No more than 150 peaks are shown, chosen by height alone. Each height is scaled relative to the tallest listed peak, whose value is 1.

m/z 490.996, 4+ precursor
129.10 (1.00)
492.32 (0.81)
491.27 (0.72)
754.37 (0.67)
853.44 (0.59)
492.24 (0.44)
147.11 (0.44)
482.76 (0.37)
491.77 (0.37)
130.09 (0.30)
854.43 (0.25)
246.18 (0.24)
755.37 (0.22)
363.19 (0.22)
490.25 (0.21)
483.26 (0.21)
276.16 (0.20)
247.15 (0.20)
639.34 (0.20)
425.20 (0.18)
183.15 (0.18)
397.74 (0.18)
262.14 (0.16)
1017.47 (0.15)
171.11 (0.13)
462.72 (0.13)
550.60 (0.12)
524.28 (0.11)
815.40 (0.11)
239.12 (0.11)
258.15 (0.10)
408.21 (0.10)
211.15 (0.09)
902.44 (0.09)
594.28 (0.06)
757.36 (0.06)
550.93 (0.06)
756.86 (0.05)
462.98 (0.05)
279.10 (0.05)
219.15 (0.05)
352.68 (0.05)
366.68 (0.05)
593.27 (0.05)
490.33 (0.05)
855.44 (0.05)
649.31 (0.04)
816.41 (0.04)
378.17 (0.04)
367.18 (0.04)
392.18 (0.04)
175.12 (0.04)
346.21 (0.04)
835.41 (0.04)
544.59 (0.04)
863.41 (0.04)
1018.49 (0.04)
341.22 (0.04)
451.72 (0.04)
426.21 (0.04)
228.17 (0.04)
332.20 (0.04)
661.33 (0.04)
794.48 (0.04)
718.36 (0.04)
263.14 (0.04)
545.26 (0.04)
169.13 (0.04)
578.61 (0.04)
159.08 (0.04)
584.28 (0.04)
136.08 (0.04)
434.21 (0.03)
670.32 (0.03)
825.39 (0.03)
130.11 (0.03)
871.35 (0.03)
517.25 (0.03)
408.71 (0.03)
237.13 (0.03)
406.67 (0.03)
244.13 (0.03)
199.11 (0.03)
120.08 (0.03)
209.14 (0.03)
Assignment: IPTHTGTHVDSPGHVYDK
Assignment confidence: 0.99
Modified residues: none | Elemental formula: C86H129N25O28 | Explained intensity: 33% | Bonds covered: 13 of 17 | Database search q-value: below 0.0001 | Measured neutral mass: 1959.955 Da | Residues whose order the peaks leave open: T5-V9
What each peak is:
y1-H2O	129.10
y1	147.11
y1-NH3	130.09
y3	425.20
a2	183.15
y2	262.14
y9	1017.47
y17(4+)	462.72
y15(3+)	550.60
y4	524.28
y7	815.40
y7(2+)	408.21
b2	211.15
y8	902.44
y14(2+) M+1	757.36
y15(3+) M+1	550.93
y14(2+)	756.86
y17(4+) M+1	462.98
y7 M+1	816.41
internal VYD	378.17
y8(2+)	451.72
y3 M+1	426.21
y5	661.33
y6	718.36
y2 M+1	263.14
y16(3+)	584.28
Y immonium	136.08
b13(3+)	434.21
y15(2+)	825.39
y1-H2O M+1	130.11
y7(2+) M+1	408.71
y2-H2O	244.13

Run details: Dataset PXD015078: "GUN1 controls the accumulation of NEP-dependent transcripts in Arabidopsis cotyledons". Sample origin: Arabidopsis thaliana. Recorded for this sample: strain: Col-0; genotype: wild type; material: seedlings (cotyledons); treatment: lincomycin; time: 6 days after sowing; extract: soluble protein fraction. The digesting enzyme was trypsin. MS used: Q Exactive.